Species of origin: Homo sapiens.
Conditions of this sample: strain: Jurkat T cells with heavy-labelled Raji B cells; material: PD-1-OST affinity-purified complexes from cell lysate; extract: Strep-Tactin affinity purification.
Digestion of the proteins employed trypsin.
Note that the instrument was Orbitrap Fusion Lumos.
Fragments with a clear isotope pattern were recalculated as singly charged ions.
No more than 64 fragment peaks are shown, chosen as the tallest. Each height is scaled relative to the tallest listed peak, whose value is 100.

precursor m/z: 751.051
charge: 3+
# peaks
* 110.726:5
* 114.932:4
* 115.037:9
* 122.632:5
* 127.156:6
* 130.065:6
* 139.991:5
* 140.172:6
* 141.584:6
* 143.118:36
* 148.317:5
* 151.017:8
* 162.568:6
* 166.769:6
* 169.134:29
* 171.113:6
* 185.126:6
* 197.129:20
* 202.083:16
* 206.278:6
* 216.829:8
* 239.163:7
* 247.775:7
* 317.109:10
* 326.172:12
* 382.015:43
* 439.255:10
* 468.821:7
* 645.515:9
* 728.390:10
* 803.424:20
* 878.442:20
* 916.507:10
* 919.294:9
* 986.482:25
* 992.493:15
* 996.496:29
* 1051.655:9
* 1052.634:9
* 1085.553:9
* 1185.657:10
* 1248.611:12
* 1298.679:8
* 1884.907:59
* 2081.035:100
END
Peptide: GIPVELWAHYVEELNSTQR[Label:13C(6)15N(4)] (prob. 0.99)
Elemental formula: C95[13C]6H153N23[15N]4O31
Intensity explained: 58%
Bond coverage: 9 of 18
Protein's organism: Homo sapiens
Order not fixed by the main ion series: G1-I2, L6-H9, L14-Q18
Identified fragments:
ion	m/z
a2	143.12
internal-PV-28	169.13
b2	171.11
y1	185.13
internal-PV	197.13
internal-NS	202.08
internal-PVE	326.17
internal-IPVE	439.26
y6	728.39
y14^2+	878.44
y8	986.48
y16^2+	992.49
y9	1085.55
y10	1248.61
y15	1884.91
y17	2081.04